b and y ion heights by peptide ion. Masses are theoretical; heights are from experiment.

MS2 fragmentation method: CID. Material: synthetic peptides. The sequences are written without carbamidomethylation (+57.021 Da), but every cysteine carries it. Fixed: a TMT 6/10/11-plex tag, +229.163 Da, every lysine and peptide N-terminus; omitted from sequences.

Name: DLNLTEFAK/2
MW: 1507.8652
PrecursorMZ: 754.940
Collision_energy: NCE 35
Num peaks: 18
345.197 618 b1+
376.276 887 y1+
447.313 404 y2+
458.281 348 b2+
469.281 22 y6++
526.303 34 y7++
572.324 786 b3+
594.381 943 y3+
685.408 584 b4+
723.424 988 y4+
786.456 427 b5+
824.472 999 y5+
915.498 775 b6+
937.556 483 y6+
1051.599 595 y7+
1062.567 494 b7+
1133.604 539 b8+
1164.683 606 y8+

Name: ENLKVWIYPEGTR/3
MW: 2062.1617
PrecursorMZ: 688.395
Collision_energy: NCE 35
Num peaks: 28
231.619 10 y4++
333.188 240 y3+
359.213 50 b1+
462.231 20 y4+
472.302 539 b4++
473.256 110 b2+
521.837 619 b5++
559.283 220 y5+
586.340 60 b3+
614.876 789 b6++
671.418 999 b7++
722.347 290 y6+
739.422 180 y10++
752.950 789 b8++
795.964 110 y11++
801.476 20 b9++
835.431 240 y7+
852.985 260 y12++
865.998 519 b10++
894.508 50 b11++
943.598 30 b4+
945.032 140 b12++
1021.510 270 y8+
1042.666 20 b5+
1120.579 90 y9+
1228.745 20 b6+
1341.829 30 b7+
1504.893 20 b8+

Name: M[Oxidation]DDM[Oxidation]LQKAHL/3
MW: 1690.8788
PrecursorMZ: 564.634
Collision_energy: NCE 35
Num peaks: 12
269.161 20 y2+
413.261 10 y5++
469.803 10 y6++
492.233 20 b2+
543.321 999 y7++
600.834 30 y8++
607.260 30 b3+
676.851 30 b7++
697.456 80 y4+
712.370 90 b8++
754.295 10 b4+
780.899 10 b9++

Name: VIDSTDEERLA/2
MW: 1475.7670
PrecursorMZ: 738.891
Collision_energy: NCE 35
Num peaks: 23
329.239 230 b1+
359.240 180 y3+
417.204 10 y7++
442.323 120 b2+
460.720 40 y8++
488.283 270 y4+
518.233 10 y9++
557.350 709 b3+
574.775 80 y10++
617.325 490 y5+
637.825 509 b9++
644.382 350 b4+
694.367 999 b10++
732.352 70 y6+
745.429 60 b5+
833.400 50 y7+
860.456 490 b6+
920.432 519 y8+
989.499 260 b7+
1035.459 80 y9+
1118.542 130 b8+
1148.543 180 y10+
1274.643 20 b9+

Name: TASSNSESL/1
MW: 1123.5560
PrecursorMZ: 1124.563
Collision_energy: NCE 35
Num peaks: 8
331.218 50 b1+
402.255 90 b2+
489.287 100 b3+
576.319 100 b4+
690.362 200 b5+
777.394 180 b6+
906.437 999 b7+
993.469 539 b8+

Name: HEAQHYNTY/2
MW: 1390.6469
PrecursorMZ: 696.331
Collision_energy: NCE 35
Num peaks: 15
283.129 20 y2+
367.229 60 b1+
397.172 40 y3+
416.717 340 b5++
496.272 130 b2+
498.248 360 b6++
555.270 999 b7++
560.235 50 y4+
567.309 130 b3+
605.794 460 b8++
825.353 20 y6+
832.426 360 b5+
896.390 40 y7+
995.490 220 b6+
1025.432 20 y8+

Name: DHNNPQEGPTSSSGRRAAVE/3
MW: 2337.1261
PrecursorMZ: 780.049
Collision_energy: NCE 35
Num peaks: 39
273.156 20 y5++
345.197 210 b1+
355.675 110 b4++
379.717 10 y7++
404.201 30 b5++
466.749 20 y9++
468.230 50 b6++
482.256 90 b2+
510.265 20 y10++
532.752 70 b7++
545.304 40 y5+
560.789 60 y11++
596.299 100 b3+
609.315 60 y12++
637.826 699 y13++
701.405 30 y6+
702.347 40 y14++
703.829 10 b11++
710.342 360 b4+
747.345 220 b12++
758.427 150 y7+
766.377 50 y15++
790.861 10 b13++
807.395 60 b5+
814.903 320 y16++
845.459 10 y8+
871.924 130 y17++
897.422 40 b15++
928.946 190 y18++
932.491 30 y9+
935.453 70 b6+
975.472 20 b16++
997.475 999 y19++
1010.991 20 b17++
1019.523 20 y10+
1046.510 60 b18++
1064.496 320 b7+
1121.517 50 b8+
1274.645 60 y13+

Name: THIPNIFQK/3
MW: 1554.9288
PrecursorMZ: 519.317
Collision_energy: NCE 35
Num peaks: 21
252.671 10 y2++
291.184 20 b3++
326.205 60 y3++
339.710 20 b4++
376.276 220 y1+
382.747 20 y4++
396.732 250 b5++
439.768 280 y5++
453.274 999 b6++
468.277 140 b2+
488.295 719 y6++
504.334 539 y2+
526.808 30 b7++
544.837 50 y7++
581.361 719 b3+
590.837 210 b8++
651.403 450 y3+
764.487 50 y4+
792.457 40 b5+
878.530 20 y5+
905.541 50 b6+

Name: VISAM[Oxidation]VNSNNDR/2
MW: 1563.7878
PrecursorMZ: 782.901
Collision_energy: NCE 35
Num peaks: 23
290.146 43 y2+
329.239 999 b1+
404.189 57 y3+
442.323 842 b2+
483.209 29 y8++
518.232 100 y4+
529.355 442 b3+
600.392 414 b4+
605.264 200 y5+
618.786 43 y11++
719.307 342 y6+
747.427 285 b5+
818.375 300 y7+
846.496 285 b6+
960.539 200 b7+
965.411 185 y8+
1036.448 185 y9+
1047.571 86 b8+
1123.480 614 y10+
1161.614 57 b9+
1236.564 657 y11+
1275.656 29 b10+
1390.683 599 b11+

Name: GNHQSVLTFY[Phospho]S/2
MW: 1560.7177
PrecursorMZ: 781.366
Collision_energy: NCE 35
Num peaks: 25
287.192 30 b1+
349.080 100 y2+
377.196 100 b5++
401.235 40 b2+
426.730 60 b6++
483.272 140 b7++
496.148 480 y3+
533.796 190 b8++
538.294 140 b3+
581.252 100 y9++
597.196 440 y4+
607.330 350 b9++
638.274 50 y10++
666.352 290 b4+
710.280 519 y5+
728.845 999 b10++
753.384 629 b5+
809.348 60 y6+
852.453 599 b6+
896.380 60 y7+
965.537 969 b7+
1024.439 60 y8+
1066.584 360 b8+
1161.498 60 y9+
1213.653 30 b9+

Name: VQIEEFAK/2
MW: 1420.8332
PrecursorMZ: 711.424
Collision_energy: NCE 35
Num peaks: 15
329.239 579 b1+
376.276 460 y1+
447.313 450 y2+
457.297 929 b2+
483.279 10 y6++
570.381 420 b3+
594.381 899 y3+
699.424 619 b4+
723.424 639 y4+
828.466 769 b5+
852.466 999 y5+
965.551 759 y6+
975.535 529 b6+
1046.572 480 b7+
1093.609 869 y7+

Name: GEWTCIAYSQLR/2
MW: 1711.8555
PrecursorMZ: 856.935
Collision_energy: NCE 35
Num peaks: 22
287.192 70 b1+
288.203 30 y2+
416.234 789 b2+
425.743 10 y7++
503.294 230 y4+
556.282 10 y9++
602.314 290 b3+
666.357 330 y5+
703.361 350 b4+
713.843 20 y11++
737.394 509 y6+
850.478 150 y7+
863.392 410 b5+
976.476 629 b6+
1010.509 480 y8+
1047.513 999 b7+
1111.556 629 y9+
1210.576 589 b8+
1297.636 969 y10+
1425.667 190 b10+
1426.678 260 y11+
1538.751 310 b11+

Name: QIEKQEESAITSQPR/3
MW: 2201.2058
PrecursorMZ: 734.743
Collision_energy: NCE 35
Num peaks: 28
272.172 92 y2+
358.229 296 b1+
400.230 37 y3+
471.313 148 b2+
479.310 222 b4++
487.262 148 y4+
543.340 370 b5++
588.310 296 y5+
600.355 333 b3+
607.861 814 b6++
672.382 925 b7++
701.394 444 y6+
715.898 500 b8++
751.417 629 b9++
772.431 240 y7+
801.936 851 y12++
807.959 777 b10++
858.483 314 b11++
859.463 647 y8+
866.457 444 y13++
901.999 185 b12++
922.999 999 y14++
957.613 19 b4+
966.028 407 b13++
988.506 537 y9+
1014.554 555 b14++
1117.548 222 y10+
1245.607 111 y11+